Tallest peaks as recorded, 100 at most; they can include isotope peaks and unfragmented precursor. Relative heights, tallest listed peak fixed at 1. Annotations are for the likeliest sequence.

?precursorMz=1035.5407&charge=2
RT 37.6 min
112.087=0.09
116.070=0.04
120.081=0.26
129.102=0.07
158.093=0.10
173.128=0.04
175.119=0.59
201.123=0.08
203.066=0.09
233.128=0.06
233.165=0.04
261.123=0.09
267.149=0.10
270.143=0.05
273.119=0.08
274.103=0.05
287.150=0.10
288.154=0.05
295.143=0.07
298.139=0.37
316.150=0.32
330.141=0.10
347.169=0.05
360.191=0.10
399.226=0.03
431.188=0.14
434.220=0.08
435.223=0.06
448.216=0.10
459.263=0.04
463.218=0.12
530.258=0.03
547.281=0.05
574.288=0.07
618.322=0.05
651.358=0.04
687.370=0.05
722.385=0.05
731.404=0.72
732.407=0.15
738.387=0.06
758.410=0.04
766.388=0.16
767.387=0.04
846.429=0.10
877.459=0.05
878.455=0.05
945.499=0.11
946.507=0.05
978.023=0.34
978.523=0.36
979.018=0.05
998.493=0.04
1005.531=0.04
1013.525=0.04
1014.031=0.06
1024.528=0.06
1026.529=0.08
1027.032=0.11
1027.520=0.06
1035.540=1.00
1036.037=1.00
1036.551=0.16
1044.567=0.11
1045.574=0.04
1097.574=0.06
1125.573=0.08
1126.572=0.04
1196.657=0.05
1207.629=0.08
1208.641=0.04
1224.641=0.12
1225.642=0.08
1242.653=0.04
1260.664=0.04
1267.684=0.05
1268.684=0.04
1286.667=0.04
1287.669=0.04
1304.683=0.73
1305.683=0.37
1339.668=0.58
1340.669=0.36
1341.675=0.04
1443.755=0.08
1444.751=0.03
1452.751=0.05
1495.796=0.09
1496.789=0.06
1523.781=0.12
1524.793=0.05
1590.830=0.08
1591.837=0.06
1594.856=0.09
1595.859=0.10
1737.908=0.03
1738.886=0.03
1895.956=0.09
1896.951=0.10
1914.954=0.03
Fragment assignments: 1035.540 = precursor++; 1036.037 = precursor++ M+1; 1304.683 = y12+; 731.404 = y7+; 175.119 = y1+; 1339.668 = b11+; 298.139 = b3-H2O+; 1305.683 = y12+ M+1; 978.523 = y17++ M+1; 1340.669 = b11+ M+1; 978.023 = y17++; 316.150 = b3+; 120.081 = immonium F; 766.388 = b6+; 732.407 = y7+ M+1; 431.188 = y4-NH3+; 463.218 = b4+; 1224.641 = b10+; 1523.781 = b13+; 1044.567 = y10+; 1027.032 = precursor-H2O++ M+1; 945.499 = y9+; 330.141 = y3-NH3+; 1896.951 = b17+ M+1; 360.191 = int. PYV; 846.429 = y8+; 158.093 = y1-NH3+; 448.216 = y4+; 267.149 = int. FF-CO; 112.087 = immonium R-NH3; 1495.796 = a13+; 1895.956 = b17+; 261.123 = int. PY; 203.066 = b2+; 1207.629 = y11+; 1026.529 = precursor-H2O++; 1225.642 = b10+ M+1; 1125.573 = b9+; 1443.755 = y13-NH3+; 273.119 = y2-NH3+; 1590.830 = y14-NH3+; 201.123 = int. SL; 574.288 = int. PYVVD; 295.143 = int. FF; 1591.837 = y14-NH3+ M+1; 233.128 = int. PY-CO; 1097.574 = a9+; 435.223 = a4+; 1496.789 = a13+ M+1; 347.169 = y3+; 979.018 = y17++ M+2; 1524.793 = b13+ M+1; 618.322 = y6+; 722.385 = y13-NH3++; 547.281 = y5+; 274.103 = int. TGD; 1452.751 = b12+; 687.370 = int. PYVVDL; 946.507 = y9+ M+1; 173.128 = int. SL-CO; 1126.572 = b9+ M+1; 1045.574 = y10+ M+1; 1341.675 = b11+ M+2; 767.387 = b6+ M+1; 1287.669 = y12-NH3+; 459.263 = int. PYVV; 1286.667 = y12-H2O+; 1208.641 = y11+ M+1; 530.258 = y5-NH3+; 399.226 = int. VDLA; 1444.751 = y13-NH3+ M+1; 1737.908 = y15-NH3+
Candidate: DSLFFRPYVVDLAVTGDR (confidence 0.99)
Molecular formula: C95H144N24O28
Precursor error: +4.2 ppm
Share of listed intensity explained: 88%
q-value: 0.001

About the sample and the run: This one is from Haloferax volcanii. The study maps the protein-protein interaction network of archaeal translation initiation factors and RNA polymerase subunits in Haloferax volcanii. N-terminally His6-tagged baits were overproduced in deletion or wild-type strains, affinity isolated under high salt, and co-isolated proteins identified by LC-MS/MS, with DHFR-overproducing and empty-vector strains as negative controls, in three biological replicates. Nickel-chelating Sepharose affinity eluates dialyzed, trypsin digested, C18 desalted; nanoLC on 50 cm C18 column, Orbitrap Velos Pro, data-dependent CID or HCD MS/MS; Proteome Discoverer SEQUEST search. Recorded for this sample: material: cytoplasmic extract, nickel affinity eluate; extract: His6-tag co-affinity isolation, tryptic digest. Protein digestion was performed with trypsin. Precursors were fragmented using HCD; instrument: LTQ Orbitrap Velos.